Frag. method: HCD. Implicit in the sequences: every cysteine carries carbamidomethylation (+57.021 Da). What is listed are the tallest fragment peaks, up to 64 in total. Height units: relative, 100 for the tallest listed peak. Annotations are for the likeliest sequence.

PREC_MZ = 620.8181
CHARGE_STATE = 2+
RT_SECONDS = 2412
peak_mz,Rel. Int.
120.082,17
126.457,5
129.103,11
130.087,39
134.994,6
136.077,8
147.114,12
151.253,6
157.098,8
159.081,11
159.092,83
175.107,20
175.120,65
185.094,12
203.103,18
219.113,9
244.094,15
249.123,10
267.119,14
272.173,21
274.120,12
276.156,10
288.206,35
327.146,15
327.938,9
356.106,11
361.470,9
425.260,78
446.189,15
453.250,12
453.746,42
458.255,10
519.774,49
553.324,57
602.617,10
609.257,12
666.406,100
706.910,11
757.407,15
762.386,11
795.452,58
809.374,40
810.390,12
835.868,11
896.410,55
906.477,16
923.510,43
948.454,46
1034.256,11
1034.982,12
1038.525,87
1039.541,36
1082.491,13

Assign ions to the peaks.
175.12 (y1 +R), 288.21 (y2 +I), 425.26 (y3 +H), 553.32 (y4 +Q), 666.41 (y5 +L), 795.45 (y6 +E), 923.51 (y7 +Q), 1038.53 (y8 +D), 519.77 (y8++), 203.10 (b2 +TT), 446.19 (b4 +DQ), 906.48 (y7-NH3), 453.25 (y7-H2O++), 453.75 (y7-NH3++), 185.09 (b2-H2O), 175.11 (a2), 244.09 (int(DQ))

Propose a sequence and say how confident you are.
TTDQELQHIR [confident]